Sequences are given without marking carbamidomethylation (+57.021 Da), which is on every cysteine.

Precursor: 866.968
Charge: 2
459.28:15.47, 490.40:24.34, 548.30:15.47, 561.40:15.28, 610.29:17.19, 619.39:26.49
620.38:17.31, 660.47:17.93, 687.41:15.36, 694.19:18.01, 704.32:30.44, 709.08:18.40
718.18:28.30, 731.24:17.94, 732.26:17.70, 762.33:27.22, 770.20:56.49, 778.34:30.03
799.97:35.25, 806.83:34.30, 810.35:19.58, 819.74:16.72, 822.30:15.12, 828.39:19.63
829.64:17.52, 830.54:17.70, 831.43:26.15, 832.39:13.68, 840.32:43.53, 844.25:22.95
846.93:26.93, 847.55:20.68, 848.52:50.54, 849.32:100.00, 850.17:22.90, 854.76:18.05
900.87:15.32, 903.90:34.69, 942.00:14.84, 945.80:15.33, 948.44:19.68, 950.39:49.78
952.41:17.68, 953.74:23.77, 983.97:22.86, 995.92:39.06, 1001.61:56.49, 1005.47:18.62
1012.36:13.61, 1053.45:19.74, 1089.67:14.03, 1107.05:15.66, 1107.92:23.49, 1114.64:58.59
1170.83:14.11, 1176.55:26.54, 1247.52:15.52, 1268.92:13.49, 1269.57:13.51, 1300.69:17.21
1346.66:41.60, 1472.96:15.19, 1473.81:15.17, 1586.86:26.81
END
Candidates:
1) GVEFWIVNTDLQALK, probability 99%
Modifications: none; Elemental formula: C81H125N19O23; Monoisotopic mass: 1731.9196 Da; Matched intensity: 16%; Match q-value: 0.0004; Precursor neutral mass: 1731.921 Da
Fragment assignments: 459.28 is y4 | 687.41 is y6 | 1001.61 is y9 | 1114.64 is y10 | 1300.69 is y11 | 619.39 is b5 | 831.43 is b7 | 1586.86 is b14 | 832.39 is b7+i

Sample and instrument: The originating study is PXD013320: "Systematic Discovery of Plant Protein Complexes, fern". Sample species: Ceratopteris richardii. Enzymatic digestion was performed using trypsin. Spectra from Orbitrap Fusion. Fragments were measured at unit resolution, so match them within 0.5 m/z.